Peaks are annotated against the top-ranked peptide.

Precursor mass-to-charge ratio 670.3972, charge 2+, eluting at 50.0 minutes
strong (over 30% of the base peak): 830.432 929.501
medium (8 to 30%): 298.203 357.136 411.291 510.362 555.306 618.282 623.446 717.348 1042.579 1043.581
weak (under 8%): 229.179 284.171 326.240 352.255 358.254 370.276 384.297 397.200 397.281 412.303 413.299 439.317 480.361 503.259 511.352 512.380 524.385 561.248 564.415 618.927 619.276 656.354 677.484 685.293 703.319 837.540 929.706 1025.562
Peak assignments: y(8) (929.501) | y(7) (830.432) | y(6) (717.348) | y(5) (618.282) | b(4) (411.291) | b(6) (623.446) | y(9) (1042.579) | b(5) (510.362) | int. LIV (326.240) | y(4) (503.259) | y(9)-NH3 (1025.562) | b(8) (837.540)
Rank 1: ALLIVIVDNDVR, 99%
PTMs: none
Calculated mass: 1338.7871 Da
Share of listed intensity explained: 66%
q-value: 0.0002
Source protein: Major tail protein (19, Q9B0A2)
Location: 130-141
Taxon: Mycobacterium phage
Neutral mass: 1338.780 Da
Residues whose order the peaks leave open: A1-L3, N9-R12

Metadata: Derived from Mycobacterium phage Bxb1. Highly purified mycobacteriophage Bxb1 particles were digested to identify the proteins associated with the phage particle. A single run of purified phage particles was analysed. The sample: material: purified phage particles; extract: SDS lysate, S-trap tryptic digest. The peptides come from proteins digested with trypsin. The experiment used timsTOF Pro 2 as its mass spectrometer.